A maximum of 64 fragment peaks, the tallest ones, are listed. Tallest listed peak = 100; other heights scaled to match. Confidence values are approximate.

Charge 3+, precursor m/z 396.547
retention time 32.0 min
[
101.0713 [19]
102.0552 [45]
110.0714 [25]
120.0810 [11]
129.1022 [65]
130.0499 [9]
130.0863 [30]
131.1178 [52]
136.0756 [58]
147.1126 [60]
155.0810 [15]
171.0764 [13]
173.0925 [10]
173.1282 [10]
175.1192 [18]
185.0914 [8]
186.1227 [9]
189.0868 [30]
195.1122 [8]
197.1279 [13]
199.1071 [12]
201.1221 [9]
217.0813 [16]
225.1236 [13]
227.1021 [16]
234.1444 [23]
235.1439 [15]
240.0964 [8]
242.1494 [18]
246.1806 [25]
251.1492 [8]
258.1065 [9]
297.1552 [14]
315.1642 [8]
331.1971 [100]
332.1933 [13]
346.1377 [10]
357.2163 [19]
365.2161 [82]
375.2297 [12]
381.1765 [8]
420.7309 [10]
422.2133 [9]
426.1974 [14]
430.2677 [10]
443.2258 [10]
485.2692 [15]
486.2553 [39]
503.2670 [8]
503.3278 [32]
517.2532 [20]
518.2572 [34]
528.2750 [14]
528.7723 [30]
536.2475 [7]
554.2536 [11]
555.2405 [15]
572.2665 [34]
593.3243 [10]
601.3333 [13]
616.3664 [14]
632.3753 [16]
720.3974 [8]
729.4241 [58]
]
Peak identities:
m/z 147.1126: y1 +K
m/z 246.1806: y2 +V
m/z 375.2297: y3 +E
m/z 616.3664: y5 +LQ
m/z 186.1227: b2 +KG
m/z 315.1642: b3 +E
m/z 443.2258: b4 +Q
m/z 572.2665: b5 +E
m/z 129.1022: y1-H2O
m/z 130.0863: y1-NH3
m/z 357.2163: y3-H2O
m/z 485.2692: y4-H2O
m/z 486.2553: y4-NH3
m/z 297.1552: b3-H2O
m/z 426.1974: b4-NH3
m/z 554.2536: b5-H2O
m/z 555.2405: b5-NH3
m/z 101.0713: imm Q
m/z 102.0552: imm E
Peptide: KGEQELQEVK
Posterior probability: 99%
PTMs: none
Chemical formula: C50H86N14O19
Calculated monoisotopic mass: 1186.6194 Da
Explained intensity: 33%
Bond coverage: 7 of 9
From protein: Neutral amino acid transporter A (Slc1a4, O35874)
Protein positions: 484-493
Species: Mus musculus
Precursor neutral mass: 1186.619 Da

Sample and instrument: The sample was sourced from Mus musculus. The digesting enzyme was trypsin.